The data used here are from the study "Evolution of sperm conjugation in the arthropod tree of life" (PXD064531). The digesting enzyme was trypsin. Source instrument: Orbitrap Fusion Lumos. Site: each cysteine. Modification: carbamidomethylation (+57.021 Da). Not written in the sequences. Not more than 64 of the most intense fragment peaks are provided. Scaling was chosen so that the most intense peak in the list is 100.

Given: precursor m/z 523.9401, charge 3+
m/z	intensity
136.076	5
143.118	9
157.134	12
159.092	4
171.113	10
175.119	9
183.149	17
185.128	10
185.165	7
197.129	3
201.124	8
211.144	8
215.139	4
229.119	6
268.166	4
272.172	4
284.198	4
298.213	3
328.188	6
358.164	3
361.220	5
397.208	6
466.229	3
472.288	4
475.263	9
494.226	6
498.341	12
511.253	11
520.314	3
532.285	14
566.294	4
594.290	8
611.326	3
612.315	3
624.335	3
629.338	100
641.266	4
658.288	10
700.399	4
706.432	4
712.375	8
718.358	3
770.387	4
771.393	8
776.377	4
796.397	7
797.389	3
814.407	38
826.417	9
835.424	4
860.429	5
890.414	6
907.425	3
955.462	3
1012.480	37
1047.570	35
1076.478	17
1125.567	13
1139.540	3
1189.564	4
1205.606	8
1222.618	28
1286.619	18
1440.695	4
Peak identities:
  175.119 y1
  475.263 y5
  532.285 y6
  629.338 y7
  776.377 y8
  890.414 y9
  1076.478 y11
  1189.564 y12
  1286.619 y13
  171.113 b2
  284.198 b3
  611.326 y7-18
  612.315 y7-17
  712.375 y8-64
  826.417 y9-64
  955.462 y10-64
  1012.480 y11-64
  1125.567 y12-64
  1222.618 y13-64
  143.118 a2
  268.166 internal PLG
  397.208 internal PLGE
  511.253 internal PLGEN
  658.288 internal PLGENM(ox)
Candidates:
1. GLIPLGENM(ox)PGGTAAR	0.99
Modified residues: oxidation on M9
Observed mass: 1568.798 Da
Order taken from the database: G1-L2, G6-E7, G12-A15